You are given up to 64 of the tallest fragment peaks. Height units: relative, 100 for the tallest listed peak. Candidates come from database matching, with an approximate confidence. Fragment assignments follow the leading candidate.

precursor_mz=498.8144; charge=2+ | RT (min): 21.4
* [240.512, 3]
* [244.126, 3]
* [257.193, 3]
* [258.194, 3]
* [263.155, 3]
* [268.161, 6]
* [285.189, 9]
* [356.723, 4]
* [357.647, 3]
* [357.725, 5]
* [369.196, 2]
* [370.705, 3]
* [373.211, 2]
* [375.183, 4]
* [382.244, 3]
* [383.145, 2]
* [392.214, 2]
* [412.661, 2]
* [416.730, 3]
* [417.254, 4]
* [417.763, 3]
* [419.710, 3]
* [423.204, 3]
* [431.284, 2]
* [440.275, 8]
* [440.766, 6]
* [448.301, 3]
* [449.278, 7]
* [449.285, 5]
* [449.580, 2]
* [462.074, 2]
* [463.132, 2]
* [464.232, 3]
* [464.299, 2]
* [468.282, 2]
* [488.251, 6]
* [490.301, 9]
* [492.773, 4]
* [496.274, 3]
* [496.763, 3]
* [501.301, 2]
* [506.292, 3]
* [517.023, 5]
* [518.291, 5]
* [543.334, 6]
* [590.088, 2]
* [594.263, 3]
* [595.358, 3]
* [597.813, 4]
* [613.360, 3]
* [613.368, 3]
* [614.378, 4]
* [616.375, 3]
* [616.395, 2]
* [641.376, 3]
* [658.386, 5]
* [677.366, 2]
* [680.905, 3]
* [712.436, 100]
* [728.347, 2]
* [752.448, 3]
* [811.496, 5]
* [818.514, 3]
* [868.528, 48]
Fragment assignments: {"712.436": "y6", "356.723": "y6++", "811.496": "y7", "868.528": "y8", "285.189": "b3", "382.244": "b4", "440.275": "b8++", "268.161": "b3-NH3", "257.193": "a3", "490.301": "precursor-NH3++", "595.358": "internal PVRLE"}
Proposed peptide: KGVPVRLEV, 0.99
Modified residues: none
Elemental formula: C45H81N13O12
Intensity explained: 53%
Bond coverage: 5 of 8
Source protein: Bifunctional glutamate/proline--tRNA ligase (Eprs1, Q8CGC7)
Protein's organism: Mus musculus
Precursor neutral mass: 995.614 Da

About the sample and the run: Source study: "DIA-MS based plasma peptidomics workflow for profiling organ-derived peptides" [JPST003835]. The sample under study is from Mus musculus. The sample: material: plasma; extract: endogenous peptide extract. Take into account that no protease digestion was applied to these peptides. The data come from timsTOF HT.